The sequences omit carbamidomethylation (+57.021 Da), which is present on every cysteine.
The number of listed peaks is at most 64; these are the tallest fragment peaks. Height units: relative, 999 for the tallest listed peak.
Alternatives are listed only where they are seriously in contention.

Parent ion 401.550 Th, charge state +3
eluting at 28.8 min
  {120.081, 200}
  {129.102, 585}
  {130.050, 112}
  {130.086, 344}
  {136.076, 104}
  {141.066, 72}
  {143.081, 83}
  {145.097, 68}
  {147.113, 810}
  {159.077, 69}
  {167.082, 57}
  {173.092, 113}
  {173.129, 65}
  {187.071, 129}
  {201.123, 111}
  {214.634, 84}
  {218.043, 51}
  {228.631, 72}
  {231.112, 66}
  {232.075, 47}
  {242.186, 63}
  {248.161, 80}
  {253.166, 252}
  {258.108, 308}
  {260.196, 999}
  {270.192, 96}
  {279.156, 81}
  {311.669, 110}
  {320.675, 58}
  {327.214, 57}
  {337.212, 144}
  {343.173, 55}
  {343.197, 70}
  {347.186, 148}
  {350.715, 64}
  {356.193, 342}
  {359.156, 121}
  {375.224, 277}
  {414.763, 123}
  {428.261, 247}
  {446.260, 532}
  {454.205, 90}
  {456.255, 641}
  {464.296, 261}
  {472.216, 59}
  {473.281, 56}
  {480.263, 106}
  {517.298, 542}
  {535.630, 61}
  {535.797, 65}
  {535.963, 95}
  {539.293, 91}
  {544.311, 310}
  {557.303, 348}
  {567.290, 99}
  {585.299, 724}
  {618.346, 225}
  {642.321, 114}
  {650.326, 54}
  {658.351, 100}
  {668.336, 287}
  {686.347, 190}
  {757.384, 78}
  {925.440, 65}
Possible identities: {"LRGEETAADIK": "99%"}
Mods: none; Monoisotopic mass: 1201.6303 Da; Protein match: Ankyrin-1-like isoform X1 (LOC113497879, A0A7E5VYS0); Location: 1786-1796; Taxon: Trichoplusia ni; Observed mass: 1201.628 Da; Stretches of unproven order: L1-R2
Fragment ions: 260.196 -> y2, 147.113 -> y1, 585.299 -> b5, 456.255 -> b4, 129.102 -> y1-18, 517.298 -> y5, 446.260 -> y4, 557.303 -> a5, 130.086 -> y1-17, 258.108 -> int. AAD, 668.336 -> b6-18, 375.224 -> y3, 253.166 -> b2-17, 428.261 -> a4, 618.346 -> y6, 686.347 -> b6, 187.071 -> int. GE, 359.156 -> int. TAAD, 173.092 -> int. TA, 658.351 -> a6, 567.290 -> b5-18, 270.192 -> b2, 143.081 -> int. AA, 757.384 -> b7, 228.631 -> b4^2, 159.077 -> int. GE-28, 145.097 -> int. TA-28, 925.440 -> b9-18, 242.186 -> y2-18, 472.216 -> int. RGEE, 327.214 -> b3, 343.173 -> int. RGE

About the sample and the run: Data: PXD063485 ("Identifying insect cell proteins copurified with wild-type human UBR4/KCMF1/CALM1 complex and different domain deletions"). This one is from Trichoplusia ni. Experimental condition: strain: High Five cells; material: purified recombinant human UBR4/KCMF1/CALM1 complex with copurified insect proteins; extract: HisTrap affinity and size-exclusion purification. Digestion enzyme: trypsin. For these measurements the instrument was Orbitrap Exploris 480 and fragmentation was done by HCD.